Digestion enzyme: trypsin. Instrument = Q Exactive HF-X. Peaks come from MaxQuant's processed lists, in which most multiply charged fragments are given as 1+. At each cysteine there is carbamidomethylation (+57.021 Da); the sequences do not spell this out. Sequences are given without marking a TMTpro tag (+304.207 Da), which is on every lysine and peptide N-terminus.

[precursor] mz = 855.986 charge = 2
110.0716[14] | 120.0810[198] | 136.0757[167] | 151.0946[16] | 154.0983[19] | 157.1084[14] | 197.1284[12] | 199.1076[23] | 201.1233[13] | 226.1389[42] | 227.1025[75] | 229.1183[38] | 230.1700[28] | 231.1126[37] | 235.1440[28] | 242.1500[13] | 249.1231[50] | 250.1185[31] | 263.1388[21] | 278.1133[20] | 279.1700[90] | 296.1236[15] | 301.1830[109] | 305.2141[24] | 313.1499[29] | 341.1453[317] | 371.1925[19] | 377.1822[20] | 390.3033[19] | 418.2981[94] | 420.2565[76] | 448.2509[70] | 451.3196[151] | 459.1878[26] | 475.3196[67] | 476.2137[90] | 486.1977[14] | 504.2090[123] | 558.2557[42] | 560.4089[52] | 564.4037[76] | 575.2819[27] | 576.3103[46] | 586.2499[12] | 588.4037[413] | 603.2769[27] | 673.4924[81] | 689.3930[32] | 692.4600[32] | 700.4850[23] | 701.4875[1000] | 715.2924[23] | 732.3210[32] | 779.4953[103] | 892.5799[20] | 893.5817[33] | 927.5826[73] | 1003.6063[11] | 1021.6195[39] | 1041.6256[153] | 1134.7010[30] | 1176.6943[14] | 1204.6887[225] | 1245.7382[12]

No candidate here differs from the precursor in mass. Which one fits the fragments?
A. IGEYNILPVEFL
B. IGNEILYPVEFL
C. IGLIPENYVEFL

Answer: C (IGLIPENYVEFL).

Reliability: 99%
Interpreted peaks: 279.1700 [y(2)]; 418.2981 [b(1)]; 475.3196 [b(2)]; 588.4037 [b(3)]; 701.4875 [b(4)]; 927.5826 [b(6)]; 1041.6256 [b(7)]; 1204.6887 [b(8)]; 390.3033 [a(1)]; 560.4089 [a(3)]; 673.4924 [a(4)]; 1176.6943 [a(8)]; 199.1076 [int. PE-CO]; 201.1233 [int. VE-CO]; 227.1025 [int. PE]; 229.1183 [int. VE]; 235.1440 [int. YV-CO]; 250.1185 [int. NY-CO]; 263.1388 [int. YV]; 278.1133 [int. NY]; 341.1453 [int. PEN]; 377.1822 [int. NYV]; 504.2090 [int. PENY]; 603.2769 [int. PENYV]; 732.3210 [int. PENYVE]; 120.0810 [immonium F]; 136.0757 [immonium Y]; 305.2141 [tag ion]